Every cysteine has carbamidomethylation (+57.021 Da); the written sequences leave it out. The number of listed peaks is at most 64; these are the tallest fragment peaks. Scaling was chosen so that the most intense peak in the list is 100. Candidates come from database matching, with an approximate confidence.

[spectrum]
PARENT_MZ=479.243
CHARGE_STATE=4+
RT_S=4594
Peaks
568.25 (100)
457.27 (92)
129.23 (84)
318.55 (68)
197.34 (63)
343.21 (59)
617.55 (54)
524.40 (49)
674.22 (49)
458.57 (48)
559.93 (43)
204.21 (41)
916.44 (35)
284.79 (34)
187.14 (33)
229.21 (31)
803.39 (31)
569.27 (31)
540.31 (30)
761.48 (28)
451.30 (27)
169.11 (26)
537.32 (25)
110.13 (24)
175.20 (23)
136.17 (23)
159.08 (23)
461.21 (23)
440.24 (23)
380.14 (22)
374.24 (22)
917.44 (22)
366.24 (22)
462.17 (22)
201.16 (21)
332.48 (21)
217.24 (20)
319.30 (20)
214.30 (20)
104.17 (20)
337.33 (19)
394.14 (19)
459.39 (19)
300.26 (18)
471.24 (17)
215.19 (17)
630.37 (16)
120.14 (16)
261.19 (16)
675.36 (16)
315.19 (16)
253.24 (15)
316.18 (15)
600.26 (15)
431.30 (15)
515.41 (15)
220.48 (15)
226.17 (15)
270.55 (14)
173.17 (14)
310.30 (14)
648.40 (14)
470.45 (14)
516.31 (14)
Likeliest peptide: GREPQLDAMLEHYGIKG
Confidence in the match: 0.99
Modified residues: none; Theoretical neutral mass: 1912.9465 Da; Share of listed intensity explained: 42%; Bond coverage: 12 of 16
Fragment ions:
204.21 y2
159.08 y3++
374.24 y4
537.32 y5
803.39 y7
916.44 y8
458.57 y8++
524.40 y9++
559.93 y10++
617.55 y11++
343.21 b3
440.24 b4
568.25 b5
284.79 b5++
315.19 a3
674.22 y6 or y12++
104.17 imm(M)
110.13 imm(H)
136.17 imm(Y)
569.27 b5 M+1
917.44 y8 M+1

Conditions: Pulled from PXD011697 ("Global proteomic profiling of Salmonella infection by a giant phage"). Derived from Salmonella phage SPN3US. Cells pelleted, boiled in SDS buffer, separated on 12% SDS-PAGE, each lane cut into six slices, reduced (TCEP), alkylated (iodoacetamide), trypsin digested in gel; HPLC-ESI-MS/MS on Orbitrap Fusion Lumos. Sample conditions: material: cells; medium: M9CA medium with glucose. Cleavage enzyme: trypsin. Mass spectrometer used: Orbitrap Fusion Lumos. The fragment scans are low resolution (about ±0.5 m/z).